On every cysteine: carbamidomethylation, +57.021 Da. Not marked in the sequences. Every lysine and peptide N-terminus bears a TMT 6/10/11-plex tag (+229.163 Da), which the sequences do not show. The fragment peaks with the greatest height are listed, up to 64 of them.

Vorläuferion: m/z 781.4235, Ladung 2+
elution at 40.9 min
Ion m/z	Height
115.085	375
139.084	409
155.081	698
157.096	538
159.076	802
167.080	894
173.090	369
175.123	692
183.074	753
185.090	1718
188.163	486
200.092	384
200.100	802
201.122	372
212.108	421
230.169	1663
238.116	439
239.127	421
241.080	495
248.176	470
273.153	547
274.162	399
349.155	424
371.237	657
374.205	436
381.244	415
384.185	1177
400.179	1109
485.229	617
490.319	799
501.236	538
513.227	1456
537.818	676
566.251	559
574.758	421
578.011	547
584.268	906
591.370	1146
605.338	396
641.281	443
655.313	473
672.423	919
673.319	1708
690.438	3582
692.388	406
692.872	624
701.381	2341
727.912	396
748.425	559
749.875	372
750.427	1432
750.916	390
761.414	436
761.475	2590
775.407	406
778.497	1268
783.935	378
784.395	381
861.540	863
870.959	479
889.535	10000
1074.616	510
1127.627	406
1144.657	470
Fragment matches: 673.319 -> y7, 490.319 -> b2, 591.370 -> b3, 690.438 -> b4, 761.475 -> b5, 889.535 -> b6, 1144.657 -> b9, 400.179 -> y4-H2O, 672.423 -> b4-H2O, 1127.627 -> b9-NH3, 861.540 -> a6, 384.185 -> AQPS internal, 513.227 -> PSAQE internal, 584.268 -> PSAQEA internal, 230.169 -> cleaved tag
Call: FITVAQPSAQEAA (prob. 99%)
Modifications: only the fixed ones; Theoretical neutral mass: 1560.8351 Da; Intensity explained: 49%; Bond coverage: 6 of 12; Order taken from the database: F1-I2, P7-A9, Q10-A13

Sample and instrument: Sample conditions: organism: Haematococcus pluvialis; material: extracellular vesicles from culture medium; treatment: high light (350 µmol/m2/s) and sodium acetate (45 mM) stress; extract: exosome protein extraction kit, tryptic peptides; method: TMT labelling, HPLC fractionation, LC-MS/MS. Protein digestion was performed with trypsin.